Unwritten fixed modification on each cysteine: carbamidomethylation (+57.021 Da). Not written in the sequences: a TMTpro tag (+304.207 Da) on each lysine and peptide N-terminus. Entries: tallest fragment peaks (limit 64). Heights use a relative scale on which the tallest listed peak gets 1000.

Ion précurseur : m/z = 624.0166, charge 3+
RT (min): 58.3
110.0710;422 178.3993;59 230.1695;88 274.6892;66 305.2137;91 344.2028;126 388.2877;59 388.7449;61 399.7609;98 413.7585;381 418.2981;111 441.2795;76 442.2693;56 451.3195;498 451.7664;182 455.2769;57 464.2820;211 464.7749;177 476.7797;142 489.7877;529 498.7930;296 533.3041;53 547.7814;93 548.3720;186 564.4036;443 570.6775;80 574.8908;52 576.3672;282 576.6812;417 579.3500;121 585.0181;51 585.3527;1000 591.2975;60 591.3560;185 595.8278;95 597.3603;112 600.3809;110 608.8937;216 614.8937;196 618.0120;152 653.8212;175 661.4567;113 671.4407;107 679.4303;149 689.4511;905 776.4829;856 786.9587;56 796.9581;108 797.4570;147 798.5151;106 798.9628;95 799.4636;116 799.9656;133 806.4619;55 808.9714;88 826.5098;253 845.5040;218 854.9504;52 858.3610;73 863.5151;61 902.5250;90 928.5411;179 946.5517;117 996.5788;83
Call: IGTLHTS[+79.9663]PDLK (very likely, 85%) / IGTLHT[+79.9663]SPDLK (long shot, 15%)
The site of the modification is ambiguous.
Molecular formula: C68[13C]14H139N16[15N]4O26P
Theoretical neutral mass: 1869.0258 Da
Precursor error: +1.2 ppm
Share of listed intensity explained: 55%
Backbone bonds with an ion: 9 of 10
Source protein: BLOC-2 complex member HPS5 (HPS5, Q9UPZ3)
Protein positions: 557-567
Measured neutral mass: 1869.028 Da
Fragment matches (top candidate):
  110.0710 imm H
  305.2137 intact tag
  388.7449 y4 2+
  413.7585 b5 2+
  418.2981 b1
  451.3195 y1
  455.2769 b6-H2O 2+
  464.2820 b6 2+
  498.7930 b7-H3PO4 2+
  547.7814 b7 2+
  548.3720 a3
  564.4036 y2
  576.3672 b3
  591.2975 y7 2+
  591.3560 p-H3PO4 3+
  618.0120 p-H2O 3+
  653.8212 b9 2+
  661.4567 a4
  671.4407 b4-H2O
  679.4303 y3
  689.4511 b4
  776.4829 y4
  798.5151 a5
  826.5098 b5
  845.5040 y5-H3PO4
  946.5517 y6-H3PO4
  996.5788 b7-H3PO4

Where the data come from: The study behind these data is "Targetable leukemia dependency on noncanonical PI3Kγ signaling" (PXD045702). The sample was prepared from Homo sapiens. Sample details: extract: phosphopeptide enrichment (Fe-NTA). Enzymatic digestion was performed using trypsin. The peptide ions were fragmented by HCD; the mass spectrometer was Orbitrap Fusion Lumos.